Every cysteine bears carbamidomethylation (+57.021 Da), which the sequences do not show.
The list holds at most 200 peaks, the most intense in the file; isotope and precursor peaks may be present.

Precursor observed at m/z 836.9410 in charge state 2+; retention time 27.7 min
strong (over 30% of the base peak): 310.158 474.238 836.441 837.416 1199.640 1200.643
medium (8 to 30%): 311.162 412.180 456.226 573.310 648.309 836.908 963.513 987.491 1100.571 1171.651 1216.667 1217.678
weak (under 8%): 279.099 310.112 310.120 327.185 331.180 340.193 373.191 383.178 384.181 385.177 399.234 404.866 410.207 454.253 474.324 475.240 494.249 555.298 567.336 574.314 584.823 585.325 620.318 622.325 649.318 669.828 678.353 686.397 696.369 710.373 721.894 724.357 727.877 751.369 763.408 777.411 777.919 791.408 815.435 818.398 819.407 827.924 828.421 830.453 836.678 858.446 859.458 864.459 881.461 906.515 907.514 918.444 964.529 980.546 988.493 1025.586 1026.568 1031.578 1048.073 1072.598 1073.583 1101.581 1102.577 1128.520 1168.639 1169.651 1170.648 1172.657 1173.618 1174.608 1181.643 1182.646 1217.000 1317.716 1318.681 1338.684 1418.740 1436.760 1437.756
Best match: HVPEGQPLELVK[+226.0776]T (0.90)
Calculated monoisotopic mass: 1671.8654 Da
Precursor error: +1.2 ppm
Precursor neutral mass: 1671.867 Da
Ion assignments:
373.191 → b7++
412.180 → int PEGQ
456.226 → y2-H2O
474.238 → y2
475.240 → y2 M+1
494.249 → b9++
555.298 → y3-H2O
567.336 → int LVK[+226.0776]
573.310 → y3
574.314 → y3 M+1
620.318 → a6
622.325 → int PEGQPL
648.309 → b6
649.318 → b6 M+1
686.397 → y4
710.373 → y11-NH3++
777.411 → b12++
777.919 → b12++ M+1
815.435 → y5
827.924 → precursor-H2O++
828.421 → precursor-H2O++ M+1
830.453 → a8
858.446 → b8
906.515 → int PLELVK[+226.0776]
907.514 → int PLELVK[+226.0776] M+1
987.491 → b9
988.493 → b9 M+1
1025.586 → y7
1100.571 → b10
1101.581 → b10 M+1
1102.577 → b10 M+2
1171.651 → a11
1172.657 → a11 M+1
1181.643 → b11-H2O
1182.646 → b11-H2O M+1
1199.640 → b11
1200.643 → b11 M+1
1418.740 → y11-H2O
1436.760 → y11
1437.756 → y11 M+1

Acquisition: Taxonomy: Myxococcus xanthus. Sample details: material: cells; treatment: biotin 100 µM and cephalexin 35 µg/ml; time: 4 h; medium: 1% CTT liquid medium; extract: streptavidin enrichment of biotinylated proteins, on-bead tryptic digest. The protein sample was treated with trypsin for digestion. Measured on Orbitrap Exploris 480 (HCD).